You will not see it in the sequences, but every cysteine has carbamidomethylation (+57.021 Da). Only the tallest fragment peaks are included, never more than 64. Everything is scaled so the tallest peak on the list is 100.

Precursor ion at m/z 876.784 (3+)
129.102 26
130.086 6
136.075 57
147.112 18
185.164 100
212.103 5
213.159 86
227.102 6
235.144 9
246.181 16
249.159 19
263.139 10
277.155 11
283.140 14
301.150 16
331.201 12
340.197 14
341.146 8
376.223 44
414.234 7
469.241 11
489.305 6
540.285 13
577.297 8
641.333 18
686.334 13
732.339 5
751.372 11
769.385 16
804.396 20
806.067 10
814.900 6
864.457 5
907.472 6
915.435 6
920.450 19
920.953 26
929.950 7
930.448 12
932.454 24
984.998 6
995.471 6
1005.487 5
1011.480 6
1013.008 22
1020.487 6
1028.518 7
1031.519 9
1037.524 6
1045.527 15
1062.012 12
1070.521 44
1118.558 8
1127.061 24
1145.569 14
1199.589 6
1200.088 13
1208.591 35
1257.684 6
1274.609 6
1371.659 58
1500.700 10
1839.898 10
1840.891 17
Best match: IVYLDGKPNKEPENVQYTYMVK
Match confidence: 0.99
PTMs: none
Monoisotopic mass: 2627.3305 Da
Explained intensity: 86%
Source protein: Signal peptidase I (D2S45_12490, A0A3R8I5K5)
Location: 270-291
Precursor neutral mass: 2627.330 Da
Fragment ions:
* 185.164 = a2
* 213.159 = b2
* 1371.659 = y11
* 136.075 = immonium Y
* 376.223 = b3
* 1070.521 = y18 2+
* 1208.591 = y20 2+
* 920.953 = y15 2+ isotope
* 129.102 = y1-H2O
* 1127.061 = y19 2+
* 932.454 = y7
* 1013.008 = y17 2+
* 804.396 = y6
* 920.450 = y15 2+
* 249.159 = int(YL-CO)
* 147.112 = y1
* 641.333 = y5
* 1840.891 = y15 isotope
* 246.181 = y2
* 301.150 = int(DGK)
* 340.197 = int(KPN)
* 1145.569 = y9
* 1200.088 = y20-NH3 2+
* 540.285 = y4
* 686.334 = y11 2+
* 1062.012 = y18-NH3 2+
* 277.155 = int(YL)
* 469.241 = int(PNKE)
* 1839.898 = y15
* 806.067 = y20 3+
* 1500.700 = y12
* 263.139 = int(VY)
* 235.144 = int(VY-CO)
* 1031.519 = y8
* 341.146 = int(PEN)
* 1118.558 = y19-NH3 2+
* 414.234 = int(LDGK)
* 1199.589 = y20-H2O 2+
* 130.086 = y1-NH3
* 1274.609 = y10
* 227.102 = int(EP)
* 489.305 = b4
* 915.435 = y7-NH3
* 1257.684 = b11
* 814.900 = y13 2+
* 212.103 = int(PN)

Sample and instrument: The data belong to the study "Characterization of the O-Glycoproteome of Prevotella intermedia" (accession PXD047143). The analysed material came from Prevotella intermedia ATCC 25611 = DSM 20706. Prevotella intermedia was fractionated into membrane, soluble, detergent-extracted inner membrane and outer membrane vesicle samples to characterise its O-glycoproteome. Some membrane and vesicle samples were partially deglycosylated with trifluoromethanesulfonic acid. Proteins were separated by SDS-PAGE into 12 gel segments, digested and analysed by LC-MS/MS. Sample conditions: strain: ATCC 25611. Protein digestion was performed with trypsin. Data acquired on Orbitrap Fusion Lumos.